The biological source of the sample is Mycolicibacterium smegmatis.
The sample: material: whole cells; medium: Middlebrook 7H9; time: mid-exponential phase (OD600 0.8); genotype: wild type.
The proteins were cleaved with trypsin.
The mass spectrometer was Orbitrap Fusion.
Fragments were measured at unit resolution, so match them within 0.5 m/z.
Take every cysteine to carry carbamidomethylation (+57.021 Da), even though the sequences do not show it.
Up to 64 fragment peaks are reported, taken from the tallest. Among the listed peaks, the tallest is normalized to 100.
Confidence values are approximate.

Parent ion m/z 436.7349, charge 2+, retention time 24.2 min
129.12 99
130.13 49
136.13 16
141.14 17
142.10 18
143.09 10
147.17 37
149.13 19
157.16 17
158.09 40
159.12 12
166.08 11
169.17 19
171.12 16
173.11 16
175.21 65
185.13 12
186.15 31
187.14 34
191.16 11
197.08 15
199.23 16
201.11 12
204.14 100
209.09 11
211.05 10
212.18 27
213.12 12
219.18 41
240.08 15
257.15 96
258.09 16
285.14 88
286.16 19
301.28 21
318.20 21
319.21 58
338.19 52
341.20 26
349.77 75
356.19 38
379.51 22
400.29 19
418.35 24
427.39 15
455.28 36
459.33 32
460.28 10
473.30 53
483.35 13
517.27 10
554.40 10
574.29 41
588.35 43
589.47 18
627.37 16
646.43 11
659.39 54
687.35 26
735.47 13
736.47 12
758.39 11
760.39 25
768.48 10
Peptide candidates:
- HFAVVDGK (confidence 99%)
Formula: C40H61N11O11
Precursor error: +0.1 ppm
Matched intensity: 41%
Backbone bonds with an ion: 7 of 7
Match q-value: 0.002
Source protein: Multifunctional 2-oxoglutarate metabolism enzyme (kgd, A0R2B1)
Location: 178-185
Neutral mass: 871.455 Da
Explained peaks: 129.12 (y1-18), 147.17 (y1), 186.15 (y2-18), 204.14 (y2), 257.15 (a2), 285.14 (b2), 319.21 (y3), 338.19 (b3-18), 356.19 (b3), 418.35 (y4), 455.28 (b4), 517.27 (y5), 554.40 (b5), 588.35 (y6), 589.47 (y6+i), 735.47 (y7)